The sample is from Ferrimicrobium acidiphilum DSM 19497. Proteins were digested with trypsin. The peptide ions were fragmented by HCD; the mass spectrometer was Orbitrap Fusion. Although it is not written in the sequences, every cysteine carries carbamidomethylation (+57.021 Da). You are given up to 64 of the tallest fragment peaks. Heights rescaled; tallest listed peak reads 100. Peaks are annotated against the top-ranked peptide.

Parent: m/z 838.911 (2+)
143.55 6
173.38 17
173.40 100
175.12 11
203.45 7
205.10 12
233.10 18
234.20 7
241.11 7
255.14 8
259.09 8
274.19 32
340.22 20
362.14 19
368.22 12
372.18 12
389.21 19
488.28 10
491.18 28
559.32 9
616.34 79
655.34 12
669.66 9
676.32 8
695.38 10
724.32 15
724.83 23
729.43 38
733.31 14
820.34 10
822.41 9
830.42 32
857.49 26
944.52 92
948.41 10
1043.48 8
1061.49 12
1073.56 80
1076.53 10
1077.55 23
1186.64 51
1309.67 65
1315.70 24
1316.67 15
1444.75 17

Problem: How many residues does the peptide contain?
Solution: It contains 15 residues.

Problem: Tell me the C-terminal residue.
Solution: Arginine [R].

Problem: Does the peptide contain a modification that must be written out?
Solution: Yes, deamidation on Q4.

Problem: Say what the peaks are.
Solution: 175.12 [y1]; 205.10 [a2]; 233.10 [b2]; 259.09 [int(EQ(deam))]; 274.19 [y2]; 362.14 [b3]; 372.18 [int(EQ(deam)L)]; 389.21 [y3]; 488.28 [y4]; 491.18 [b4]; 559.32 [y5]; 616.34 [y6]; 729.43 [y7]; 733.31 [b6]; 820.34 [b7]; 857.49 [y8]; 944.52 [y9]; 948.41 [b8]; 1043.48 [b9-H2O]; 1061.49 [b9]; 1073.56 [y10]; 1186.64 [y11]; 1315.70 [y12]; 1444.75 [y13]

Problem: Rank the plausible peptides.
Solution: TMEQ(deam)LESQLGAVDVR - almost certain, 99%

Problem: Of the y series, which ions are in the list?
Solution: y1, y2, y3, y4, y5, y6, y7, y8, y9, y10, y11, y12 and y13.

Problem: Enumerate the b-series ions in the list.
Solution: b2, b3, b4, b6, b7, b8 and b9.

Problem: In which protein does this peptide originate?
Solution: General stress protein 69 (yhdN2, A0A0D8FV13), residues 294 to 308.

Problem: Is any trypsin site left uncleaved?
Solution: No.